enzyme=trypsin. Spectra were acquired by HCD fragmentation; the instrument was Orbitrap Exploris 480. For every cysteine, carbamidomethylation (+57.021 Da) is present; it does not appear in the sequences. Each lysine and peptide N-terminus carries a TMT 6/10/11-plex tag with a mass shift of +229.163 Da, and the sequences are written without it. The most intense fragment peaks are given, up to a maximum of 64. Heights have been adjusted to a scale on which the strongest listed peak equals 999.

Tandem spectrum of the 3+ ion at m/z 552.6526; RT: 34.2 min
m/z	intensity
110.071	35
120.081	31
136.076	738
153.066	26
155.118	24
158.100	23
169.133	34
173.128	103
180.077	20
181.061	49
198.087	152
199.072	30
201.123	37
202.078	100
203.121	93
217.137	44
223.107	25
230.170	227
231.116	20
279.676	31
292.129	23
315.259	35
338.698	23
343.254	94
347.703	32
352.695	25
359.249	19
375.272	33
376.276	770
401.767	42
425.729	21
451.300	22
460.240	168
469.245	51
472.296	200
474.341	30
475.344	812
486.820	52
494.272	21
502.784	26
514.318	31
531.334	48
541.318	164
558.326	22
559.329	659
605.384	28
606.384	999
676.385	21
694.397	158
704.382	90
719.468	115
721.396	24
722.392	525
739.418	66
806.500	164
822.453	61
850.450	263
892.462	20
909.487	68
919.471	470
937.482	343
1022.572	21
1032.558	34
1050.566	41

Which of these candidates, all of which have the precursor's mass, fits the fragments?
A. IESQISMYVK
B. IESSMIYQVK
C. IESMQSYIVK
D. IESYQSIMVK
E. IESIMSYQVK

IESYQSIMVK, option D. Matched b and y ions stand at 5 for A, 5 for B, 5 for C, 12 for D and 5 for E.

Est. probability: 0.99
Labelled peaks: 136.076 is imm. Y, 173.128 is int. SI-CO, 201.123 is int. SI, 203.121 is int. MV-CO, 230.170 is intact tag, 231.116 is int. MV, 292.129 is int. YQ, 315.259 is a(1), 343.254 is b(1), 359.249 is y(1)-NH3, 376.276 is y(1), 472.296 is b(2), 475.344 is y(2), 531.334 is a(3), 541.318 is b(3)-H2O, 559.329 is b(3), 606.384 is y(3), 694.397 is a(4), 704.382 is b(4)-H2O, 719.468 is y(4), 722.392 is b(4), 806.500 is y(5), 822.453 is a(5), 850.450 is b(5), 909.487 is a(6), 919.471 is b(6)-H2O, 937.482 is b(6), 1022.572 is a(7), 1032.558 is b(7)-H2O, 1050.566 is b(7)